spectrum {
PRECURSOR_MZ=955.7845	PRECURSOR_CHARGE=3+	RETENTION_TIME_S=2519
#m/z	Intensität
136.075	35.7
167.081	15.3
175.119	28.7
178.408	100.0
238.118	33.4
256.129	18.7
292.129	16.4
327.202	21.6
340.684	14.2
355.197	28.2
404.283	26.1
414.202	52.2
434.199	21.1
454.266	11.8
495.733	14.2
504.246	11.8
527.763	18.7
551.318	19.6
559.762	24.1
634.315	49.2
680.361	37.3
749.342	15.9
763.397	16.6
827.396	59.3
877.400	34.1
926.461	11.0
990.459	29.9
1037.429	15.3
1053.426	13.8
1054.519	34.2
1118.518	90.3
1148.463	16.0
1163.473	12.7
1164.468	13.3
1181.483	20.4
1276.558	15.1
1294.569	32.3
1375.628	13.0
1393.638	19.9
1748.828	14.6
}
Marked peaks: y1 175.119, y4 434.199, y6 634.315, y7 749.342, y10 1053.426, y11 1181.483, y12 1294.569, y13 1393.638, b1 404.283, b2 551.318, b3 680.361, b5 990.459, b6 1118.518, y11-H2O 1163.473, y11-NH3 1164.468, y12-H2O 1276.558, y13-H2O 1375.628, b5-CH4SO 926.461, b6-CH4SO 1054.519, int PSA-H2O 238.118, int PSA 256.129, int PSAV 355.197, int PSAVV 454.266
Match: (+304.21)-VM(+15.99)EM(+31.99)FQPSAVVLQC(+57.02)GSDSLSGDR
Confidence: probable, 85%
Elemental formula: C112[13C]7H194N30[15N]2O43S3; Calculated monoisotopic mass: 2864.3315 Da; Precursor error: +0.1 ppm; Explained intensity: 55%; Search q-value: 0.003; From protein: Histone deacetylase 1 (HDAC1, Q13547); Observed mass: 2864.332 Da

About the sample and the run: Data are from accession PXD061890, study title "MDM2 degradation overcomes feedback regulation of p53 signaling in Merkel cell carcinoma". The sample material stems from Homo sapiens. Proteins were subjected to digestion with trypsin. Instrument = Orbitrap Fusion Lumos; fragmentation = HCD.